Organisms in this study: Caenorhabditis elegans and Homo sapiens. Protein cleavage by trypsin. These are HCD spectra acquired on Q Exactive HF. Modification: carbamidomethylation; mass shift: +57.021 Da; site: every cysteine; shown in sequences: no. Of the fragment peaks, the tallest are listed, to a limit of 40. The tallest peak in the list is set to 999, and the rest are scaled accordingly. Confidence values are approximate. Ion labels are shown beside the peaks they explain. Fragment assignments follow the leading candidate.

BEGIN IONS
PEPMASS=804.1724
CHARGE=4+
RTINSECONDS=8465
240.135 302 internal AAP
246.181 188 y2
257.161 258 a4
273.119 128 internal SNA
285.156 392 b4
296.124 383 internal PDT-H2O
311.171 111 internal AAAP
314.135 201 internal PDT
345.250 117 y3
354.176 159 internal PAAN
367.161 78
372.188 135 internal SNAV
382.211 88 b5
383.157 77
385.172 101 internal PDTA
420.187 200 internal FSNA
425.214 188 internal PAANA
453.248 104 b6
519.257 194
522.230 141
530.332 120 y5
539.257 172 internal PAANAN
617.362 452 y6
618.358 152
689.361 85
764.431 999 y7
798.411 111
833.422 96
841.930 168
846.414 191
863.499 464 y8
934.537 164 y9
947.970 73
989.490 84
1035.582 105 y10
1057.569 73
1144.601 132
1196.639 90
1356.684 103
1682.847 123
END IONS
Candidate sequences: {"AAAAPAANANPEELRLTFASPDTAVFSNAVVK": "90%"}
Molecular formula: C142H225N39O46
Monoisotopic mass: 3212.6466 Da
Mass error: +4.3 ppm
Backbone bonds with an ion: 11 of 31
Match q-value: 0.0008
Protein match: ATP synthase subunit delta, mitochondrial (F58F12.1, Q09544)
Location: 18-49
Protein's organism: Caenorhabditis elegans
Order taken from the database: A7-D22, N28-A29, V31-K32